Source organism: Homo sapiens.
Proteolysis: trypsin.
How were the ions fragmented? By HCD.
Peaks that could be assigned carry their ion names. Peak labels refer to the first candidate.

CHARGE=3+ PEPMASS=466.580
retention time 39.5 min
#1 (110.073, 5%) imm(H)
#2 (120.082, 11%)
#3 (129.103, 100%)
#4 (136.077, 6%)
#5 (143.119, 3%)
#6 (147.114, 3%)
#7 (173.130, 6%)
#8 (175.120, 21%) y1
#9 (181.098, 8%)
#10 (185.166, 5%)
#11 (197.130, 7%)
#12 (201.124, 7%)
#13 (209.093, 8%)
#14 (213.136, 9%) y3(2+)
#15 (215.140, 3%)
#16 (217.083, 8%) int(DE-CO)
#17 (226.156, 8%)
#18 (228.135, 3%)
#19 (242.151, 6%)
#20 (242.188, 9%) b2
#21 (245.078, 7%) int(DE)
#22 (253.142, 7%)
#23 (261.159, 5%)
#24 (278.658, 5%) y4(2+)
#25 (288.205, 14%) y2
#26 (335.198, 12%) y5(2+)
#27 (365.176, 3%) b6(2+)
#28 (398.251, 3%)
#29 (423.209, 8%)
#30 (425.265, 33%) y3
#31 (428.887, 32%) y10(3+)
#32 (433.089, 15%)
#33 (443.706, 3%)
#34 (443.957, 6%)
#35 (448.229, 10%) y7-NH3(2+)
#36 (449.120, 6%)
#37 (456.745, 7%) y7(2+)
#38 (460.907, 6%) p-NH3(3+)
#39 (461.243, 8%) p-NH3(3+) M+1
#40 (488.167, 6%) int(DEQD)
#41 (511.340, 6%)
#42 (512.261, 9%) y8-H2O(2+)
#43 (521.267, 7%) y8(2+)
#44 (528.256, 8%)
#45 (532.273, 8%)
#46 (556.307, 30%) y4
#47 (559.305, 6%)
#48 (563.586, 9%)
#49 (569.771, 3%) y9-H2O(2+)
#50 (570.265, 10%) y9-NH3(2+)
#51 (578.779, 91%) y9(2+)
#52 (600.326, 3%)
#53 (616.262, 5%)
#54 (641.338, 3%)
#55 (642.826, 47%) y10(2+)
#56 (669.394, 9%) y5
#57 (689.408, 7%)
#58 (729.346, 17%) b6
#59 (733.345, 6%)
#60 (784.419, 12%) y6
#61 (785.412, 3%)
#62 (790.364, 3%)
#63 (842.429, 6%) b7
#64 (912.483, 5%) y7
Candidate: IKDEQDLMHIR (firm, 99%)
Mods: none | Formula: C59H100N18O19S | Monoisotopic mass: 1396.7133 Da | Intensity explained: 59% | Backbone bonds with an ion: 10 of 10 | Residues the ladder does not order: none